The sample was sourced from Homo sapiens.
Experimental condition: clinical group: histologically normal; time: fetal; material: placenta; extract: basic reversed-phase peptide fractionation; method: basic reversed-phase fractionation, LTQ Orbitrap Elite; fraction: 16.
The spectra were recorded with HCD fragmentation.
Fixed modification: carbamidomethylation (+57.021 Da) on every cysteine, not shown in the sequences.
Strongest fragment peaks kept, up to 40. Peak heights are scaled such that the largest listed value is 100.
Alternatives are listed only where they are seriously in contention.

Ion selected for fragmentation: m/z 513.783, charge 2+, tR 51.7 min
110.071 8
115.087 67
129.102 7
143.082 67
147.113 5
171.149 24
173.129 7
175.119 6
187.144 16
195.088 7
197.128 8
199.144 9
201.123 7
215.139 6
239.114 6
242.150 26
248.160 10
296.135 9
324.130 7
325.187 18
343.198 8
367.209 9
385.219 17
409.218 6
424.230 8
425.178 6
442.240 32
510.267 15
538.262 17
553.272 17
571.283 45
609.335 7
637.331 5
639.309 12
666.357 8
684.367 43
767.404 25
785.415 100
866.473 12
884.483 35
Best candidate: (carb)-VVTLEGHTK
Confidence: almost certain, 99%
Competing matches: none
Modifications: carbamylation on the N-terminus
Chemical formula: C44H75N13O15
Monoisotopic mass: 1025.5506 Da
Explained intensity: 86%
Protein match: Coronin-1A (CORO1A, P31146)
Position in protein: 124-132
Protein's organism: Homo sapiens
Neutral mass: 1025.551 Da
Stretches of unproven order: none
Peak labels:
- imm H, 110.071
- a1, 115.087
- y1-H2O, 129.102
- b1, 143.082
- y1, 147.113
- internal VT-CO, 173.129
- internal TL-CO, 187.144
- internal GH, 195.088
- internal TL-H2O, 197.128
- internal VT, 201.123
- internal TL, 215.139
- internal HT, 239.114
- b2, 242.150
- y2, 248.160
- internal GHT, 296.135
- internal EGH, 324.130
- b3-H2O, 325.187
- b3, 343.198
- y3-H2O, 367.209
- y3, 385.219
- y4-H2O, 424.230
- internal EGHT, 425.178
- y4, 442.240
- y5-H2O, 553.272
- y5, 571.283
- y6-H2O, 666.357
- y6, 684.367
- y7-H2O, 767.404
- y7, 785.415
- y8-H2O, 866.473
- y8, 884.483